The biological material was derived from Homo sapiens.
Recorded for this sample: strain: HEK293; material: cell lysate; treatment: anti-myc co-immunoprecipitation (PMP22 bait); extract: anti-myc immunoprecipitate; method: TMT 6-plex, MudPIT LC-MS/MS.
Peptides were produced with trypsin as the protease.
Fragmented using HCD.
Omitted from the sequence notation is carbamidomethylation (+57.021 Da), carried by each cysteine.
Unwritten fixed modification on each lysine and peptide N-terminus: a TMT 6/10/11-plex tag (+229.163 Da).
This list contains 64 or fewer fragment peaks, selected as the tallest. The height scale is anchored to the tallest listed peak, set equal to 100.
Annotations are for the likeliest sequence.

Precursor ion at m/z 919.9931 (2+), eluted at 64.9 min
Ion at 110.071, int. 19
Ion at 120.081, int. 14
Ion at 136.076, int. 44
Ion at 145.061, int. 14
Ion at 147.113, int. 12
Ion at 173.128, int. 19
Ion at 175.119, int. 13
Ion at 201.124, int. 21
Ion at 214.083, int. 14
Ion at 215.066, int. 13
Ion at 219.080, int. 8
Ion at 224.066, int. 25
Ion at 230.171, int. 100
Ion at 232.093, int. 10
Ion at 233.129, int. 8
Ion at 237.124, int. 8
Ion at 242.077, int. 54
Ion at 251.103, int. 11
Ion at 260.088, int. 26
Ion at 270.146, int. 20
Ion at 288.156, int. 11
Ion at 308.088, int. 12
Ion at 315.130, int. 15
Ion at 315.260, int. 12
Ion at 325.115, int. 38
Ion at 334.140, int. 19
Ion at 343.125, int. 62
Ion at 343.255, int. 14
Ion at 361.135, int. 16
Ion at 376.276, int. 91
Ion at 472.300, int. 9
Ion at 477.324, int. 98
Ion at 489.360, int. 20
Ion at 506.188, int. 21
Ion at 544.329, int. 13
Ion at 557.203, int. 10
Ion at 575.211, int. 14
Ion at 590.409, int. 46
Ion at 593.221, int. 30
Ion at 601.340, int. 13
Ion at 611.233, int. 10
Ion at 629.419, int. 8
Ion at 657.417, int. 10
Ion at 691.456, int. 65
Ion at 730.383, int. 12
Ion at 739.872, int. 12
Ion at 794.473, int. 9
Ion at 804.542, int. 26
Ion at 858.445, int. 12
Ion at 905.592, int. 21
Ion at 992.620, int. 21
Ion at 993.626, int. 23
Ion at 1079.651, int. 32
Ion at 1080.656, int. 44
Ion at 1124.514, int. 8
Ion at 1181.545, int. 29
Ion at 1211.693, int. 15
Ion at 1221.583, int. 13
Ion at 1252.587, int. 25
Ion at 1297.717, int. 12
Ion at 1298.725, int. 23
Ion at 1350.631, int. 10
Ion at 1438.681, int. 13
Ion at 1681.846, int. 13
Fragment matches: 230.17 -> cleaved tag, 376.28 -> y1, 489.36 -> y2, 343.26 -> b1, 120.08 -> F immonium, 601.34 -> b3, 1221.58 -> b8, 739.87 -> y10-H2O 2+, 730.38 -> b4, 315.26 -> a1, 858.45 -> b5, 1350.63 -> b9, 472.30 -> b2
Best match: IEEEQSFEELK, 0.99
Mods: only the fixed ones | Monoisotopic mass: 1837.9715 Da | Explained intensity: 22% | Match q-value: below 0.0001 | Source protein: Intermembrane lipid transfer protein VPS13D (VPS13D, Q5THJ4) | Species: Homo sapiens | Stretches of unproven order: S6-E8